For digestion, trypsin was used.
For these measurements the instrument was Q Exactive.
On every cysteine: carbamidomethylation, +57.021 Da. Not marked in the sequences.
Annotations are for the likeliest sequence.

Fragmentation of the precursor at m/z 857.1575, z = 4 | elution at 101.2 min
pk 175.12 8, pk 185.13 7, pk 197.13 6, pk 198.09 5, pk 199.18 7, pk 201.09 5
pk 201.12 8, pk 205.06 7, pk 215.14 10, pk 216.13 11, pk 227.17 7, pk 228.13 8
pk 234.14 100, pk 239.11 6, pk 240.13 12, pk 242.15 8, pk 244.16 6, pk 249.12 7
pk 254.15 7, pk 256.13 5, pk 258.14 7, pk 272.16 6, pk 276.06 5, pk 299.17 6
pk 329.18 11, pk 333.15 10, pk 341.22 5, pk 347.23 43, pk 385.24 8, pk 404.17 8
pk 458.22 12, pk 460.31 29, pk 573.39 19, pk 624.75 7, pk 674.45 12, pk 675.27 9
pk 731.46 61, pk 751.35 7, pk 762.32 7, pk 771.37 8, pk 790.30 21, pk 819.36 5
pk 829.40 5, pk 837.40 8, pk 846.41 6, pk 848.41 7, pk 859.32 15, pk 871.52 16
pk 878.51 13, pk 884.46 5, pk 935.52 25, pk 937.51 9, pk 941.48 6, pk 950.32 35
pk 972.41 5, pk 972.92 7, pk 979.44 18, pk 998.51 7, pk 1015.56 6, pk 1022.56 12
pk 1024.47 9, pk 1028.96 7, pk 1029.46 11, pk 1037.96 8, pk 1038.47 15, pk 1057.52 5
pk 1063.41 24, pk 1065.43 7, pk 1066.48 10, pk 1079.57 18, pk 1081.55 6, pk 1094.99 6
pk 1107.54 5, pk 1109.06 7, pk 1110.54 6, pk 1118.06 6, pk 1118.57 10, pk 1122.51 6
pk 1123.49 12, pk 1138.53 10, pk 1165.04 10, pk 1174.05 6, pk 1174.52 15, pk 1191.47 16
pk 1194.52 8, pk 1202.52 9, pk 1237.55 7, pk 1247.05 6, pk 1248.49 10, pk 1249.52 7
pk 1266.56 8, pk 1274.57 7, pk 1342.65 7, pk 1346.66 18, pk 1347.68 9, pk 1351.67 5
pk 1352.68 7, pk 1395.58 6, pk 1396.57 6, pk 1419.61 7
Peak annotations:
* 234.14 = y2
* 347.23 = y3
* 460.31 = y4
* 573.39 = y5
* 674.45 = y6
* 731.46 = y7
* 878.51 = y8
* 935.52 = y9
* 258.14 = b2
* 329.18 = b3
* 458.22 = b4
* 1274.57 = b25 2+
* 216.13 = y2-H2O
* 871.52 = y9-CH4SO
* 240.13 = b2-H2O
* 1237.55 = b24-NH3 2+
* 228.13 = int. LGG
* 254.15 = int. GTL-H2O
* 272.16 = int. GTL
* 299.17 = int. LQG
* 333.15 = int. QGF
* 385.24 = int. GTLL
Rank 1: KEAESCDCLQGFQISHSLGGGTGAGM[Oxidation]GTLLISK
How sure: 90%
Mods: oxidation on M26
Elemental formula: C142H233N41O51S3
Precursor error: -1.5 ppm
Explained intensity: 39%
Order taken from the database: K1-E2, S5-A24, S32-K33